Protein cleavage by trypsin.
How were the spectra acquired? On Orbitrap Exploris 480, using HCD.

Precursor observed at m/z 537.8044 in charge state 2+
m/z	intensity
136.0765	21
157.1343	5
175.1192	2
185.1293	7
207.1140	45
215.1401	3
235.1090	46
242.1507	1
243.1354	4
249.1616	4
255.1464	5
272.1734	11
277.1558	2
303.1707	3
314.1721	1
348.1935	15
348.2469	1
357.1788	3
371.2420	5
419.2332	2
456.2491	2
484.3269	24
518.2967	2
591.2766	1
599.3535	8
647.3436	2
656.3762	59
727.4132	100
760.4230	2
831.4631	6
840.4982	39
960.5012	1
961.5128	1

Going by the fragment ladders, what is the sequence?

The neutral mass of the precursor (m/z 537.8044, 2+) is 1073.594 Da.

y series, C-terminal end first, starting from the mass of water plus a proton (19.018):
y1 175.1192: +156.1014 = R
y2 272.1734: +97.0542 = P
y3 371.2420: +99.0686 = V
y4 484.3269: +113.0849 = L/I
y5 599.3535: +115.0266 = D
y6 656.3762: +57.0227 = G
y7 727.4132: +71.0370 = A
y8 840.4982: +113.0850 = L/I
From the last y ion to the intact peptide (MH+): 234.10 = tentatively A + Y, or F + S, or H + P, order unknown

b ladder, read from the N-terminal end, beginning with a proton (1.007):
b2 235.1090: +234.1017 = tentatively A + Y, or F + S, or H + P, order unknown
b3 348.1935: +113.0845 = L/I
b4 419.2332: +71.0397 = A
b6 591.2766: +172.0434 = tentatively D + G, order unknown

Result: {234.1017}LAGDLVPR, incomplete where a mass is shown. Any L could be I.

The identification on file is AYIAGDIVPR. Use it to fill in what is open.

AY weighs 234.100, for the gap of 234.1017.
Total: 1073.587 Da calculated, 1073.594 Da from the precursor.

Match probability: 99%
Peak annotations: 727.41 is y7, 656.38 is y6, 235.11 is b2, 207.11 is a2, 840.50 is y8, 484.33 is y4, 136.08 is imm Y, 348.19 is b3, 272.17 is y2, 599.35 is y5, 185.13 is internal-IA, 371.24 is y3, 255.15 is y2-NH3, 157.13 is internal-IA-CO, 249.16 is internal-YI-CO, 357.18 is internal-IAGD, 277.16 is internal-YI, 175.12 is y1, 419.23 is b4, 591.28 is b6, 242.15 is internal-IAG